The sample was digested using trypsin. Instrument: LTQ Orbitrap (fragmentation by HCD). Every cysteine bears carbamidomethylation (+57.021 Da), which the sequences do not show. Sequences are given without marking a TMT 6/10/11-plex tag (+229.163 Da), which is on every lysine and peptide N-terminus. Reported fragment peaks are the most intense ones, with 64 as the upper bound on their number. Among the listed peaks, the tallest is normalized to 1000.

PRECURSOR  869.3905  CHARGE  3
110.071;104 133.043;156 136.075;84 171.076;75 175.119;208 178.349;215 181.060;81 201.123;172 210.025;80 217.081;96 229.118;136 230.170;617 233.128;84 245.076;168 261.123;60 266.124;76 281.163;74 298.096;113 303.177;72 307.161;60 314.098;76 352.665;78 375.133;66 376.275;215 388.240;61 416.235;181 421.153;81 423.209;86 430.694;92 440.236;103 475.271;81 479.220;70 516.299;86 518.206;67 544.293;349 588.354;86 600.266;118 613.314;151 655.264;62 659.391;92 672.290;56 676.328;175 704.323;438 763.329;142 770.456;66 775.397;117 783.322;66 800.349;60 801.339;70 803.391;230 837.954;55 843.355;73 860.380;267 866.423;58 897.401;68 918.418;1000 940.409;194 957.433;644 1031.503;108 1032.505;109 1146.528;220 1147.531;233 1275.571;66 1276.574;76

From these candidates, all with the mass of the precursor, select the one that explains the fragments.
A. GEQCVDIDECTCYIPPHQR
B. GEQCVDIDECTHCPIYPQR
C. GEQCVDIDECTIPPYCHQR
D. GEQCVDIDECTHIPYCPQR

C, that is, GEQCVDIDECTIPPYCHQR.

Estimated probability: 99%
Fragment assignments: [(110.071, "imm. H"), (133.043, "imm. C(cam)"), (136.075, "imm. Y"), (175.119, "y1"), (201.123, "internal DI-CO"), (217.081, "internal DE-CO"), (229.118, "internal DI"), (230.170, "intact tag"), (233.128, "internal PY-CO"), (245.076, "internal DE"), (261.123, "internal PY"), (266.124, "internal HQ"), (298.096, "internal CH"), (303.177, "y2"), (375.133, "internal CVD"), (388.240, "a2"), (416.235, "b2"), (421.153, "internal PYC"), (423.209, "y3-NH3"), (430.694, "y6++"), (440.236, "y3"), (479.220, "y7++"), (516.299, "a3"), (518.206, "internal PPYC"), (544.293, "b3"), (600.266, "y4"), (655.264, "internal PPYCH"), (676.328, "a4"), (704.323, "b4"), (763.329, "y5"), (775.397, "a5"), (783.322, "internal PPYCHQ"), (803.391, "b5"), (843.355, "y6-NH3"), (860.380, "y6"), (918.418, "b6"), (940.409, "y7-NH3"), (957.433, "y7"), (1031.503, "b7"), (1032.505, "b7 isotope"), (1146.528, "b8"), (1147.531, "b8 isotope"), (1275.571, "b9"), (1276.574, "b9 isotope")]